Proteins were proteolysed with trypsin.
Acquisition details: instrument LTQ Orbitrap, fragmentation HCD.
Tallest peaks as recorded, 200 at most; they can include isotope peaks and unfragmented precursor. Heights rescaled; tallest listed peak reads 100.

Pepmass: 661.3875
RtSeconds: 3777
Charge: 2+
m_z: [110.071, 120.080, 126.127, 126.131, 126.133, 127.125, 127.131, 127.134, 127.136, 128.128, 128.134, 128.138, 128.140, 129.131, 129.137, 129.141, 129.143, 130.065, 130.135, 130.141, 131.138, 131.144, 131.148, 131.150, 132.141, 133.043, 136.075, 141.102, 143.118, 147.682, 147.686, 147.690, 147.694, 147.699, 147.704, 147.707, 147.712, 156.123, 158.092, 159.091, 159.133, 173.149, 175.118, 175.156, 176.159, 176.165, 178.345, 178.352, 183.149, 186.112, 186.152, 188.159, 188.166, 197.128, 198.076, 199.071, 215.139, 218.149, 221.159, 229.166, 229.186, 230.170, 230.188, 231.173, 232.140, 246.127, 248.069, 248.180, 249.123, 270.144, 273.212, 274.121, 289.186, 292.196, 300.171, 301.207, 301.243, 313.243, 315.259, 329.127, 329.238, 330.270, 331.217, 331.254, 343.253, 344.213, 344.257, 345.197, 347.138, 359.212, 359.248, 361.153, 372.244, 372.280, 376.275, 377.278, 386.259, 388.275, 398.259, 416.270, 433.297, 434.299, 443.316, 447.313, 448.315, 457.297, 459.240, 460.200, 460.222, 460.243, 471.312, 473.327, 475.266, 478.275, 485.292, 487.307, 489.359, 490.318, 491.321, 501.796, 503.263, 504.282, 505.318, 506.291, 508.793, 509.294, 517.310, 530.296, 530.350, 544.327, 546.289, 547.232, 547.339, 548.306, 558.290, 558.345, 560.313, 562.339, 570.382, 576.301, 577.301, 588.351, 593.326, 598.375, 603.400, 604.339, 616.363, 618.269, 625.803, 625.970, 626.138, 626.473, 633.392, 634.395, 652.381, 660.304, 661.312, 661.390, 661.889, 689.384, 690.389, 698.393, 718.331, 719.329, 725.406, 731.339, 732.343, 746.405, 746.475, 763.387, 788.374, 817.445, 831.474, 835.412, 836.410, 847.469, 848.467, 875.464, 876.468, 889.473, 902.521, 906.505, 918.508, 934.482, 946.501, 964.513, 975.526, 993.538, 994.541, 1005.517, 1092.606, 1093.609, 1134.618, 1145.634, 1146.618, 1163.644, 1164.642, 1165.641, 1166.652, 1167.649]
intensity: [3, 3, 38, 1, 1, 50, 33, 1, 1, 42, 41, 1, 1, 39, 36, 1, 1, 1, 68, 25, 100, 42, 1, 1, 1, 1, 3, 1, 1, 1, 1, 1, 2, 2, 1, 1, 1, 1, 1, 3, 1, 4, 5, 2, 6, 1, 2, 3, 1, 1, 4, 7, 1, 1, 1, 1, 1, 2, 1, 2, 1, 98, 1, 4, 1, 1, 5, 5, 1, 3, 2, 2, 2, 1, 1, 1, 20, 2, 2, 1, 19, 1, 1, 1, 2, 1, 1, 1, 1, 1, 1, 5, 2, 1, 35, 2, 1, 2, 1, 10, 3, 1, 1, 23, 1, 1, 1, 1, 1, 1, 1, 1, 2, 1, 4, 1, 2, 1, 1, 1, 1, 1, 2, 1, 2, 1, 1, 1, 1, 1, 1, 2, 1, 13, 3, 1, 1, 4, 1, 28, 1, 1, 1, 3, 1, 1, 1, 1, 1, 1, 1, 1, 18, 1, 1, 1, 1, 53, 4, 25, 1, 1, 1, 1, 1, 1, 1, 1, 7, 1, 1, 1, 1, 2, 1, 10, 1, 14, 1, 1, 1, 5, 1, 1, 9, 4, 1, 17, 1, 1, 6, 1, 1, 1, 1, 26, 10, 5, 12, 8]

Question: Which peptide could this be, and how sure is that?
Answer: (tmt)-VSC(cam)LWAK(tmt)
ID confidence: very strong

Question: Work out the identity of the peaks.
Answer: tag reporter (131.138) | tag ion (230.170) | tag reporter (130.135) | precursor(2+) (661.390) | tag reporter (127.125) | tag reporter (128.128) | tag reporter (131.144) | tag reporter (128.134) | tag reporter (129.131) | tag reporter (126.127) | tag reporter (129.137) | y1 (376.275) | tag reporter (127.131) | b3 (576.301) | b4 (689.384) | tag reporter (130.141) | y2 (447.313) | a1 (301.243) | b1 (329.238) | y3 (633.392) | y6 (993.538) | b5 (875.464) | a3 (548.306) | a5 (847.469) | b2 (416.270) | b6 (946.501) | y4 (746.475) | y5 (906.505) | internal SC(cam) (248.069) | internal SC(cam)L (361.153) | precursor(2+)+i (661.889) | tag ion+i (231.173) | immonium W (159.091) | b3-H2O (558.290) | a2 (388.275) | internal C(cam)L (274.121) | y1+i (377.278) | internal SC(cam)LW (547.232) | internal C(cam)L-CO (246.127) | y6+i (994.541) | a6 (918.508) | b5+i (876.468) | internal LW (300.171) | b4+i (690.389) | y2+i (448.315) | y6-H2O (975.526) | tag reporter (131.148) | precursor-H2O(2+) (652.381) | tag reporter (126.131) | tag reporter (131.150) | immonium C(cam) (133.043) | tag reporter (128.140) | tag reporter (129.143) | y1-NH3 (359.248) | y3+i (634.395) | tag reporter (126.133) | tag reporter (127.136) | tag reporter (128.138) | tag reporter (127.134) | y5-NH3 (889.473) | a5+i (848.467) | tag reporter (129.141) | b2-H2O (398.259) | internal C(cam)LW (460.200) | y3-NH3 (616.363) | b3+i (577.301)

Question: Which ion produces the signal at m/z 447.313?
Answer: It is y2 at m/z 447.313: the last 2 residues (AK), charge 1+.

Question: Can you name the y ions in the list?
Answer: y1, y2, y3, y4, y5 and y6.